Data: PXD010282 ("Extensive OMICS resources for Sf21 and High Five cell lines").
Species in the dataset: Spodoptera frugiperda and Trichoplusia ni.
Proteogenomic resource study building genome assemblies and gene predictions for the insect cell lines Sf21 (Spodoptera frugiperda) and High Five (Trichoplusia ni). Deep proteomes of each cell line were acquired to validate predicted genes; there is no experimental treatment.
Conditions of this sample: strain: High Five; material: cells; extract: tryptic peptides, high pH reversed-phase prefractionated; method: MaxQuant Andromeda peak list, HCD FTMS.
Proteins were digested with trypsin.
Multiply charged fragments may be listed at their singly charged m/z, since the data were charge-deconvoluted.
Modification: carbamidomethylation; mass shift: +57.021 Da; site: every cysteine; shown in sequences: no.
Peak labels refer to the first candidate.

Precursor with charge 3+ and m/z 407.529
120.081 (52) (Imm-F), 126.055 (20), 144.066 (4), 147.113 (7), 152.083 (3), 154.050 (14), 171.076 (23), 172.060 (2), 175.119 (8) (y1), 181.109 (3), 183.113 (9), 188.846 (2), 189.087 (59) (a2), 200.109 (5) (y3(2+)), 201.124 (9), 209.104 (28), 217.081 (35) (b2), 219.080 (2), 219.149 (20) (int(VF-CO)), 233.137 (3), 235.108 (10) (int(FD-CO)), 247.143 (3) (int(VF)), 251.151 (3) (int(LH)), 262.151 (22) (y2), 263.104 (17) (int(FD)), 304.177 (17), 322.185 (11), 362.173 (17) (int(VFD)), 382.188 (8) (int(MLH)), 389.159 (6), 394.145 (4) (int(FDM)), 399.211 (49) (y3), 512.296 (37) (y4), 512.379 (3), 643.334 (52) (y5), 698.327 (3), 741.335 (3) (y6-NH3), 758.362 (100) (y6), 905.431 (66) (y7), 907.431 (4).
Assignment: SEVFDMLHSR [99%]
Modified residues: none
Elemental formula: C52H81N15O17S
Calculated monoisotopic mass: 1219.5656 Da
Intensity explained: 77%
Bonds covered: 8 of 9
Precursor neutral mass: 1219.565 Da